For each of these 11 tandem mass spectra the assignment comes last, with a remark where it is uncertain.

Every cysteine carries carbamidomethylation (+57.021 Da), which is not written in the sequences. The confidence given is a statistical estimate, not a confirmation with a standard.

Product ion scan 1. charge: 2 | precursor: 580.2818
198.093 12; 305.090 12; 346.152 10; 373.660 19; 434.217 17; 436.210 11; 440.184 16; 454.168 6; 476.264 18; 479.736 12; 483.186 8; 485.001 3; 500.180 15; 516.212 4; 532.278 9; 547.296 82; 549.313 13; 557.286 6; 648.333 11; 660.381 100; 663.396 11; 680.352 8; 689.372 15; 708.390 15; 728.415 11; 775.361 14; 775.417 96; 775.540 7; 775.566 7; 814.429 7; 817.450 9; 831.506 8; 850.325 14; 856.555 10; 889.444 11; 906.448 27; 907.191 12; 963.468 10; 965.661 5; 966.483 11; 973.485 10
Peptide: unidentified
Measured neutral mass: 1158.549 Da

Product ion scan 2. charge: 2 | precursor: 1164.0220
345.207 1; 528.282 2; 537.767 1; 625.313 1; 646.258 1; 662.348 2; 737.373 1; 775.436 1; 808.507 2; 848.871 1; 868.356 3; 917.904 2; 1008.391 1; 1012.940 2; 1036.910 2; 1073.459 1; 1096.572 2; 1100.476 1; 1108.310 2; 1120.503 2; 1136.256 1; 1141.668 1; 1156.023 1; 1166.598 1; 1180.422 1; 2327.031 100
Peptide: AWDSWTQHCAGHDLSEWLK, about even
Measured neutral mass: 2326.029 Da
Peak annotations:
345.207 1 ?; 528.282 2 ?; 537.767 1 ?; 625.313 1 ?; 646.258 1 b5; 662.348 2 y5; 737.373 1 ?; 775.436 1 y6; 808.507 2 ?; 848.871 1 ?; 868.356 3 b15-NH3(2+); 917.904 2 ?; 1008.391 1 ?; 1012.940 2 ?; 1036.910 2 ?; 1073.459 1 ?; 1096.572 2 ?; 1100.476 1 ?; 1108.310 2 ?; 1120.503 2 ?; 1136.256 1 ?; 1141.668 1 ?; 1156.023 1 ?; 1166.598 1 ?; 1180.422 1 ?; 2327.031 100 p

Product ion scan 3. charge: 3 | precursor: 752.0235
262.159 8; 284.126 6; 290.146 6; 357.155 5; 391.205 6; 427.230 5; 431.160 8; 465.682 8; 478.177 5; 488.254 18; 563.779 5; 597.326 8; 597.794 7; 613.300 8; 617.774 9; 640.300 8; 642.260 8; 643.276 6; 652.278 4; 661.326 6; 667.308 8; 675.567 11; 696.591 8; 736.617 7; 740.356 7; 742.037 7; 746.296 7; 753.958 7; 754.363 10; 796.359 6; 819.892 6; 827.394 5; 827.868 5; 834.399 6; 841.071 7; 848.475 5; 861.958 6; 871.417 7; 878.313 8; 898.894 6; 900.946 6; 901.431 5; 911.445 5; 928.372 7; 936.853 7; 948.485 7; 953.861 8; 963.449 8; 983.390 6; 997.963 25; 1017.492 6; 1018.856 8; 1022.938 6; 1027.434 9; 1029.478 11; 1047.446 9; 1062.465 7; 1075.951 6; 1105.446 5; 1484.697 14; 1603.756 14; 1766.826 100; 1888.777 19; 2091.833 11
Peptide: YPPGGTPLEVNKDDPGEPMQL, about even
Measured neutral mass: 2253.049 Da
Peak annotations:
262.159 8 ?; 284.126 6 internal PGE; 290.146 6 ?; 357.155 5 ?; 391.205 6 y3; 427.230 5 ?; 431.160 8 ?; 465.682 8 ?; 478.177 5 ?; 488.254 18 y4; 563.779 5 ?; 597.326 8 ?; 597.794 7 ?; 613.300 8 ?; 617.774 9 ?; 640.300 8 ?; 642.260 8 ?; 643.276 6 ?; 652.278 4 ?; 661.326 6 ?; 667.308 8 ?; 675.567 11 ?; 696.591 8 ?; 736.617 7 ?; 740.356 7 ?; 742.037 7 ?; 746.296 7 ?; 753.958 7 ?; 754.363 10 ?; 796.359 6 ?; 819.892 6 ?; 827.394 5 ?; 827.868 5 ?; 834.399 6 ?; 841.071 7 ?; 848.475 5 ?; 861.958 6 ?; 871.417 7 ?; 878.313 8 ?; 898.894 6 ?; 900.946 6 ?; 901.431 5 ?; 911.445 5 y17-H2O(2+); 928.372 7 ?; 936.853 7 ?; 948.485 7 ?; 953.861 8 ?; 963.449 8 ?; 983.390 6 ?; 997.963 25 b19(2+); 1017.492 6 ?; 1018.856 8 ?; 1022.938 6 ?; 1027.434 9 ?; 1029.478 11 ?; 1047.446 9 ?; 1062.465 7 ?; 1075.951 6 ?; 1105.446 5 ?; 1484.697 14 ?; 1603.756 14 ?; 1766.826 100 b17; 1888.777 19 ?; 2091.833 11 ?

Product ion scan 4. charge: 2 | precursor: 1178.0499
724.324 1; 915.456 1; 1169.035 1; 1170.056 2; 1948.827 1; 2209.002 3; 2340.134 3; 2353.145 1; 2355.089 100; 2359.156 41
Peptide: [Gln->pyro-Glu]-QSISTHSSYSHLESYSGNFLK, about even
Measured neutral mass: 2354.085 Da
Peak annotations:
724.324 1 b7; 915.456 1 y8; 1169.035 1 p-H2O(2+); 1170.056 2 ?; 1948.827 1 b18; 2209.002 3 b20; 2340.134 3 ?; 2353.145 1 ?; 2355.089 100 p; 2359.156 41 ?

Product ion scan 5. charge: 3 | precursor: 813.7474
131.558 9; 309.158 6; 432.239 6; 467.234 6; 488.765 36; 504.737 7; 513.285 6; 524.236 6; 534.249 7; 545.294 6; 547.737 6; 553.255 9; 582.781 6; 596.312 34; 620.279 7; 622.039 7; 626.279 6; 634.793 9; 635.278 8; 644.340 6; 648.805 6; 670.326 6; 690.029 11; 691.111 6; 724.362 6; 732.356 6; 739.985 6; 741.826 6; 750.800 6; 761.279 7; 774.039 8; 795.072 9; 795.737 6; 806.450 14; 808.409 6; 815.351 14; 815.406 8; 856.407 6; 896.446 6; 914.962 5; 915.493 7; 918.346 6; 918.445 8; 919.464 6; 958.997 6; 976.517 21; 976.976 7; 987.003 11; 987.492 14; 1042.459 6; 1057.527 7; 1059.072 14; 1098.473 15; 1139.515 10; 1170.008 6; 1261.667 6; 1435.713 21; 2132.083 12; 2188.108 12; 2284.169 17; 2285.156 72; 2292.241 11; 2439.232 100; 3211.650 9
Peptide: none found
Measured neutral mass: 2438.220 Da

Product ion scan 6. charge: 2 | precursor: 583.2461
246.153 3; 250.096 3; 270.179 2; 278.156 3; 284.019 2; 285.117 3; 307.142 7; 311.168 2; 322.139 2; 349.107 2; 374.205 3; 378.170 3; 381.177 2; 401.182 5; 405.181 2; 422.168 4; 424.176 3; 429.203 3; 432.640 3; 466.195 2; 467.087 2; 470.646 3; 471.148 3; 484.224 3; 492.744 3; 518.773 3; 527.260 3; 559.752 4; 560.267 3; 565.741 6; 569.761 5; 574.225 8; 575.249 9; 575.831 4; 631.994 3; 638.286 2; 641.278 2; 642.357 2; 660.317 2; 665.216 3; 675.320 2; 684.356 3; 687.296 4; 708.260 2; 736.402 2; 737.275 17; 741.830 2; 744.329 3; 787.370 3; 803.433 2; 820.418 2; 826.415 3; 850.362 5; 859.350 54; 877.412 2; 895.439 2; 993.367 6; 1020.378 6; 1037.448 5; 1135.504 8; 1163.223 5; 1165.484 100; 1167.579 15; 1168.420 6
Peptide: not identified
Measured neutral mass: 1164.478 Da

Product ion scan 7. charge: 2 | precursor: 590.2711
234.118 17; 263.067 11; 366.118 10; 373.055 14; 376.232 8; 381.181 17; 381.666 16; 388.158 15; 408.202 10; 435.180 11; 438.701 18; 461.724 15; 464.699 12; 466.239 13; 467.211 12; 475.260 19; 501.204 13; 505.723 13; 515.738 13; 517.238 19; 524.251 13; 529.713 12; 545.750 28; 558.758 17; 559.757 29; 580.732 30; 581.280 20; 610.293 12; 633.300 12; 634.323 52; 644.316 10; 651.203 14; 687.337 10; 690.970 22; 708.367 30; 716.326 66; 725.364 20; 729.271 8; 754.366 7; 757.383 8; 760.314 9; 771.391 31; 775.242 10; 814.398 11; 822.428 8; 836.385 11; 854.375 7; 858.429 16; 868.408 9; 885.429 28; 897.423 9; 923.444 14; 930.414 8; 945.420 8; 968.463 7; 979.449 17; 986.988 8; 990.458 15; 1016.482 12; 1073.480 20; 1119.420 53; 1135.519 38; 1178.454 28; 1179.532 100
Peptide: YMNHMQSLR, more likely than not
Measured neutral mass: 1178.528 Da
Peak annotations:
234.118 17 ?; 263.067 11 ?; 366.118 10 ?; 373.055 14 ?; 376.232 8 ?; 381.181 17 ?; 381.666 16 ?; 388.158 15 ?; 408.202 10 ?; 435.180 11 ?; 438.701 18 ?; 461.724 15 ?; 464.699 12 ?; 466.239 13 ?; 467.211 12 ?; 475.260 19 ?; 501.204 13 ?; 505.723 13 ?; 515.738 13 ?; 517.238 19 ?; 524.251 13 ?; 529.713 12 ?; 545.750 28 ?; 558.758 17 ?; 559.757 29 ?; 580.732 30 ?; 581.280 20 p-H2O(2+); 610.293 12 ?; 633.300 12 ?; 634.323 52 y5; 644.316 10 ?; 651.203 14 ?; 687.337 10 ?; 690.970 22 ?; 708.367 30 ?; 716.326 66 ?; 725.364 20 ?; 729.271 8 ?; 754.366 7 y6-NH3; 757.383 8 ?; 760.314 9 ?; 771.391 31 y6; 775.242 10 ?; 814.398 11 ?; 822.428 8 ?; 836.385 11 ?; 854.375 7 ?; 858.429 16 ?; 868.408 9 y7-NH3; 885.429 28 y7; 897.423 9 ?; 923.444 14 ?; 930.414 8 ?; 945.420 8 ?; 968.463 7 ?; 979.449 17 ?; 986.988 8 ?; 990.458 15 ?; 1016.482 12 y8; 1073.480 20 ?; 1119.420 53 ?; 1135.519 38 ?; 1178.454 28 ?; 1179.532 100 p

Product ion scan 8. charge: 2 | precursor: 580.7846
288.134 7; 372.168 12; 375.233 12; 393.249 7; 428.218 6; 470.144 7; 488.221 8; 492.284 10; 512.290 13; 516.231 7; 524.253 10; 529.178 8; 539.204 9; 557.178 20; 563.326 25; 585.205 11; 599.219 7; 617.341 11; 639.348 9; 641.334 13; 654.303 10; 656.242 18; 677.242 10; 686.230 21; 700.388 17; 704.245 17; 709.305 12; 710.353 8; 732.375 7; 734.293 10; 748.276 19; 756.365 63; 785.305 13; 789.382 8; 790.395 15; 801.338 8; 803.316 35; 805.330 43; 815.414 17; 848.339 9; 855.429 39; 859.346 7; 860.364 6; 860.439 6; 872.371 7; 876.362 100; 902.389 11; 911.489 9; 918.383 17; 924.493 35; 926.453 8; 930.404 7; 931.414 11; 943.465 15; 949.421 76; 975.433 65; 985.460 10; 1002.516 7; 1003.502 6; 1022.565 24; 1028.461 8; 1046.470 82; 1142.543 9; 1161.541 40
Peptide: ASFVDEHTVR, highly likely
From protein: Thioredoxin reductase 2, mitochondrial (Txnrd2, Q9JLT4) | Location: 159-168 | Measured neutral mass: 1159.555 Da
Peak annotations:
288.134 7 b3-H2O; 372.168 12 ?; 375.233 12 y3; 393.249 7 ?; 428.218 6 y7(2+); 470.144 7 ?; 488.221 8 ?; 492.284 10 ?; 512.290 13 y4; 516.231 7 ?; 524.253 10 ?; 529.178 8 ?; 539.204 9 ?; 557.178 20 ?; 563.326 25 ?; 585.205 11 ?; 599.219 7 ?; 617.341 11 ?; 639.348 9 ?; 641.334 13 y5; 654.303 10 ?; 656.242 18 ?; 677.242 10 ?; 686.230 21 ?; 700.388 17 ?; 704.245 17 ?; 709.305 12 ?; 710.353 8 ?; 732.375 7 ?; 734.293 10 ?; 748.276 19 ?; 756.365 63 y6; 785.305 13 ?; 789.382 8 ?; 790.395 15 ?; 801.338 8 ?; 803.316 35 ?; 805.330 43 ?; 815.414 17 ?; 848.339 9 ?; 855.429 39 y7; 859.346 7 ?; 860.364 6 ?; 860.439 6 ?; 872.371 7 ?; 876.362 100 ?; 902.389 11 ?; 911.489 9 ?; 918.383 17 ?; 924.493 35 ?; 926.453 8 ?; 930.404 7 ?; 931.414 11 ?; 943.465 15 ?; 949.421 76 ?; 975.433 65 ?; 985.460 10 y8-NH3; 1002.516 7 y8; 1003.502 6 ?; 1022.565 24 ?; 1028.461 8 ?; 1046.470 82 ?; 1142.543 9 ?; 1161.541 40 ?

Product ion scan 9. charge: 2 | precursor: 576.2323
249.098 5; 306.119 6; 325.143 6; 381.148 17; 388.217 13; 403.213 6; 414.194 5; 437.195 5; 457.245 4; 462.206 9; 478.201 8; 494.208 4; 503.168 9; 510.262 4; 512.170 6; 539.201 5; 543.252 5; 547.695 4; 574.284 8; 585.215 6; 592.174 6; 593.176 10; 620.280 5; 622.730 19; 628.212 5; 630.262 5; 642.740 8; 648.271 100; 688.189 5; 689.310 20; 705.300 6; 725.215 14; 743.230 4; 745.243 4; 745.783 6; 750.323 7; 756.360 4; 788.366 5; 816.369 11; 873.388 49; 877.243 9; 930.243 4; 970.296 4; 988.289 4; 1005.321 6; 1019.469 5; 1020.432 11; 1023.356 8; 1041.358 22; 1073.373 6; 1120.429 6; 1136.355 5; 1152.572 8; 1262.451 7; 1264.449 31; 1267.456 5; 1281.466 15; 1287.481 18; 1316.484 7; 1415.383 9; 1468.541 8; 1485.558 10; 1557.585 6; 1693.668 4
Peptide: MM[Oxidation]GCPEAPSR, about even or M[Oxidation]MGCPEAPSR, less likely
These differ only in where the modification sits.
Measured neutral mass: 1150.450 Da
Peak annotations for the first candidate:
249.098 5 ?; 306.119 6 ?; 325.143 6 ?; 381.148 17 ?; 388.217 13 ?; 403.213 6 ?; 414.194 5 ?; 437.195 5 y8(2+); 457.245 4 ?; 462.206 9 ?; 478.201 8 ?; 494.208 4 ?; 503.168 9 ?; 510.262 4 ?; 512.170 6 ?; 539.201 5 ?; 543.252 5 ?; 547.695 4 ?; 574.284 8 ?; 585.215 6 ?; 592.174 6 ?; 593.176 10 b5; 620.280 5 ?; 622.730 19 ?; 628.212 5 ?; 630.262 5 ?; 642.740 8 ?; 648.271 100 ?; 688.189 5 ?; 689.310 20 ?; 705.300 6 ?; 725.215 14 ?; 743.230 4 ?; 745.243 4 ?; 745.783 6 ?; 750.323 7 ?; 756.360 4 ?; 788.366 5 ?; 816.369 11 y7; 873.388 49 y8; 877.243 9 ?; 930.243 4 ?; 970.296 4 ?; 988.289 4 ?; 1005.321 6 ?; 1019.469 5 ?; 1020.432 11 y9; 1023.356 8 ?; 1041.358 22 ?; 1073.373 6 ?; 1120.429 6 ?; 1136.355 5 ?; 1152.572 8 ?; 1262.451 7 ?; 1264.449 31 ?; 1267.456 5 ?; 1281.466 15 ?; 1287.481 18 ?; 1316.484 7 ?; 1415.383 9 ?; 1468.541 8 ?; 1485.558 10 ?; 1557.585 6 ?; 1693.668 4 ?

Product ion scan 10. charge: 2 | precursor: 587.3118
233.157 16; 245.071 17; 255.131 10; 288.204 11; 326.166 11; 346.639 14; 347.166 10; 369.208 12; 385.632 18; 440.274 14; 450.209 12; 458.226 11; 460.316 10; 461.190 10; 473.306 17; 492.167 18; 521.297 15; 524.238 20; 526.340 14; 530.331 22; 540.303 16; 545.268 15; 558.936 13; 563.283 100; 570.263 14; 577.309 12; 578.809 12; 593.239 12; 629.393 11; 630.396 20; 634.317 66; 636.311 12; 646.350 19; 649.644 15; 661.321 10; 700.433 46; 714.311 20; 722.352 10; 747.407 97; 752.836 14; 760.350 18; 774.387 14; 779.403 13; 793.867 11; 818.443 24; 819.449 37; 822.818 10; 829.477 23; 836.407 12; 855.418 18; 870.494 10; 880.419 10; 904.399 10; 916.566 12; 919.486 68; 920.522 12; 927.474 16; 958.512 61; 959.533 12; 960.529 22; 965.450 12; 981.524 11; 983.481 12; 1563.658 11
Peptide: unassigned
Measured neutral mass: 1172.609 Da

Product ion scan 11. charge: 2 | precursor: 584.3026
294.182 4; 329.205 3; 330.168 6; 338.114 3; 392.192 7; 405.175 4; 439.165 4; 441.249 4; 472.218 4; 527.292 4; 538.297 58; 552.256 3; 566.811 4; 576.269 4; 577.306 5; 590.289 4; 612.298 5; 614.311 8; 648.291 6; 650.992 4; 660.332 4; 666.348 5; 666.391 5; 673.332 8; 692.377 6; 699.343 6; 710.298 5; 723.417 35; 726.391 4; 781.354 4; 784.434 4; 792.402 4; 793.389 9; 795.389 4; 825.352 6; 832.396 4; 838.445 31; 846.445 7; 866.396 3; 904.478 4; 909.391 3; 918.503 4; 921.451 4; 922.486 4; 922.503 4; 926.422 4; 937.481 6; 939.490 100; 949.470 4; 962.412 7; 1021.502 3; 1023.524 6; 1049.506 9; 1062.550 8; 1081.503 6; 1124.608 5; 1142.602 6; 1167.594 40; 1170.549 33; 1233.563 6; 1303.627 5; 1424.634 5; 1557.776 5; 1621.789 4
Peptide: no peptide assigned
Measured neutral mass: 1166.591 Da

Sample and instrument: This sample is of Mus musculus origin. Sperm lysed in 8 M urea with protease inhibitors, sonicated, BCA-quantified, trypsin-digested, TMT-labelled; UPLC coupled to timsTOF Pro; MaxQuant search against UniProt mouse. Protein cleavage by trypsin. MS instrument: timsTOF Pro. Fragment peaks have been charge-reduced to 1+ wherever their charge could be determined.